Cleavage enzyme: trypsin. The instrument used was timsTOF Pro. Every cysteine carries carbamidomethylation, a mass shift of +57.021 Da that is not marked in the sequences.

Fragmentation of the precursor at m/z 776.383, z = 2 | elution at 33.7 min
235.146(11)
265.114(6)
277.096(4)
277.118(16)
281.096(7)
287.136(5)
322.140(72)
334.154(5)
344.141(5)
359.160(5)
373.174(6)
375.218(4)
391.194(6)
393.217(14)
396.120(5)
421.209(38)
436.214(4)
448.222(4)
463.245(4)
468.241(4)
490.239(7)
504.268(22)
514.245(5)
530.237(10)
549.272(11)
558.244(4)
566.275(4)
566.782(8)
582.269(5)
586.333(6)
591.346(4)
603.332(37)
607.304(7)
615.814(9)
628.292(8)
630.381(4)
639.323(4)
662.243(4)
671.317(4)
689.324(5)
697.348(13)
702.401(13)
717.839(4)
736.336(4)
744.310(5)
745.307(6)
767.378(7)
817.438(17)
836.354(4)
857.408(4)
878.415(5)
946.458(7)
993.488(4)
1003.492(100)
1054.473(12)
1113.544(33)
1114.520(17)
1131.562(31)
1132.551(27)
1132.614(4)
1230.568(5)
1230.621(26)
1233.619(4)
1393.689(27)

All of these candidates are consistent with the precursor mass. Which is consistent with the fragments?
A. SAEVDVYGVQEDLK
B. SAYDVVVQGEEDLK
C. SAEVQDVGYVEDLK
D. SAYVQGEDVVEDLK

Answer: D
b and y ions with a match: 4 for A, 7 for B, 5 for C and 16 for D.

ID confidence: secure, 99%
Assigned peaks:
  322.140 b3
  375.218 y3
  393.217 a4
  421.209 b4
  448.222 int YVQG
  504.268 y4
  549.272 b5
  566.275 y10++
  603.332 y5
  607.304 y11-NH3++
  615.814 y11++
  697.348 y12++
  702.401 y6
  767.378 prec-H2O++
  817.438 y7
  946.458 y8
  1003.492 y9
  1113.544 y10-H2O
  1114.520 y10-NH3
  1131.562 y10
  1230.621 y11
  1393.689 y12